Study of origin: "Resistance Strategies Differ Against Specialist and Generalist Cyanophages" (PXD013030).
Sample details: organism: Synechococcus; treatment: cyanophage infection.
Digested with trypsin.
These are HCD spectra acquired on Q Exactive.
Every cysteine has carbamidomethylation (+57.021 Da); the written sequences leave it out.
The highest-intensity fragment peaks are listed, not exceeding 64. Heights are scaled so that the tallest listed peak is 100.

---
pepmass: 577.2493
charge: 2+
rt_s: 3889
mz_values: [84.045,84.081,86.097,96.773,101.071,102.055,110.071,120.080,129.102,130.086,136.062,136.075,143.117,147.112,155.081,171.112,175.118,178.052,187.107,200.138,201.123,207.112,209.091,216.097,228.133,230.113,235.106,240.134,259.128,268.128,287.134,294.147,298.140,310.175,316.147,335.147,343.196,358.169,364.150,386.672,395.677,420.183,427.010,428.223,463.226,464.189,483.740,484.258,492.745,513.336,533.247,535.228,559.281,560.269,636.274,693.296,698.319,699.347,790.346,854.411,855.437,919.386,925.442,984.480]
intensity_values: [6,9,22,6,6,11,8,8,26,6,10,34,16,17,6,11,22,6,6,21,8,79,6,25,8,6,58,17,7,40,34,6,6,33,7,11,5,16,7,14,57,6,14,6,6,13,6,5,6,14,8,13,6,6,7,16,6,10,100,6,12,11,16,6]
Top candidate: AYEPGTAECR - 99%
Mods: only the fixed ones | Molecular formula: C47H72N14O18S | Calculated monoisotopic mass: 1152.4870 Da | Mass error: -2.5 ppm | Share of listed intensity explained: 47% | Bonds covered: 8 of 9 | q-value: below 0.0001 | Precursor neutral mass: 1152.484 Da | Order not shown by the fragments: A1-Y2
Ions assigned:
175.12  y1
335.15  y2
464.19  y3
535.23  y4
636.27  y5
693.30  y6
790.35  y7
395.68  y7 2+
919.39  y8
235.11  b2
364.15  b3
386.67  y7-H2O 2+
207.11  a2
155.08  int. PG
230.11  int. GTA
84.05  imm E-H2O
102.06  imm E
136.08  imm Y